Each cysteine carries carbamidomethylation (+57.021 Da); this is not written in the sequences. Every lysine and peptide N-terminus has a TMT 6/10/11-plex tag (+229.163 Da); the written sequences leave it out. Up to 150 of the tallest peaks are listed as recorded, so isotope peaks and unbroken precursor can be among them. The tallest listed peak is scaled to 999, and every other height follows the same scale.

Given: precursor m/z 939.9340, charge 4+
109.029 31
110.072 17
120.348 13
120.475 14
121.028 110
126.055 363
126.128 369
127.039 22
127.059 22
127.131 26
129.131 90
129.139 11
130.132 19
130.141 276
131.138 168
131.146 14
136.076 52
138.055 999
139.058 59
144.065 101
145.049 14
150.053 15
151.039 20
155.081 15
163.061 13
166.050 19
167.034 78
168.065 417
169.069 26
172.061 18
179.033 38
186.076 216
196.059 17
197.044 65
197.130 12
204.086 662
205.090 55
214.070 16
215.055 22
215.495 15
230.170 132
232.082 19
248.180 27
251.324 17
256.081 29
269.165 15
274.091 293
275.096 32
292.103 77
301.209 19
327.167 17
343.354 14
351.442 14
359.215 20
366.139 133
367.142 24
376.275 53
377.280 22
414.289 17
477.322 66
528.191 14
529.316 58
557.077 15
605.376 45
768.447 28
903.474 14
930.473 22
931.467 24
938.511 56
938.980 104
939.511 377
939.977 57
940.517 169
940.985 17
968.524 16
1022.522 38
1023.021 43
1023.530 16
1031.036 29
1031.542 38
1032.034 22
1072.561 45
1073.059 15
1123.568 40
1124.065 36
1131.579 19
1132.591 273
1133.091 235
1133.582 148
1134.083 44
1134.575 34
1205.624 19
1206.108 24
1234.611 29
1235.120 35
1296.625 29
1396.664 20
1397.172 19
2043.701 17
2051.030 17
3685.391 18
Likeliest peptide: ALDN[+1694.6027]SSLYAEYQTK with an M+1 precursor
Posterior probability: 0.90
Modified residues: an N-glycan of composition HexNAc3Hex4Fuc1NeuAc1 on N4
Formula: C151[13C]8H253N23[15N]2O77
Calculated mass: 3754.6859 Da
Share of listed intensity explained: 66%
Bonds covered: 9 of 13
Measured neutral mass: 3755.707 Da (M+1 peak)
Peak labels:
  126.13 reporter ion
  127.13 reporter ion
  129.13 reporter ion
  129.14 reporter ion
  130.13 reporter ion
  130.14 reporter ion
  131.14 reporter ion
  131.15 reporter ion
  136.08 imm(Y)
  138.06 HexNAc fragment oxonium
  139.06 HexNAc fragment oxonium isotope
  144.07 HexNAc fragment oxonium
  168.07 HexNAc-2H2O oxonium
  169.07 HexNAc-2H2O oxonium isotope
  186.08 HexNAc-H2O oxonium
  204.09 HexNAc oxonium
  205.09 HexNAc oxonium isotope
  230.17 cleaved tag
  274.09 NeuAc-H2O oxonium
  275.10 NeuAc-H2O oxonium isotope
  292.10 NeuAc oxonium
  301.21 b1
  366.14 HexHexNAc oxonium
  367.14 HexHexNAc oxonium isotope
  376.28 y1
  377.28 y1 isotope
  414.29 b2
  477.32 y2
  528.19 Hex2HexNAc oxonium
  529.32 b3
  605.38 y3
  768.45 y4
  968.52 y6
  1031.04 Y0++
  1031.54 Y0++ isotope
  1131.58 y7
  1132.59 Y1++
  1133.09 Y1++ isotope
  1205.62 Y1+Fuc++

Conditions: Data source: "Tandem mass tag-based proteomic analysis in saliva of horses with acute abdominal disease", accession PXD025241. Sample source (organism): Equus caballus. The study asks how the salivary proteome of horses changes with acute abdominal disease, to find possible biomarkers. Saliva from diseased horses and healthy horses was labelled with TMT 6-plex and run in multiplexed sets, each containing a pooled internal standard. Recorded for this sample: material: saliva; mixed conditions: acute abdominal disease and healthy horses with pooled internal standard. The enzyme used for digestion was trypsin. Spectra were acquired on Q Exactive Plus.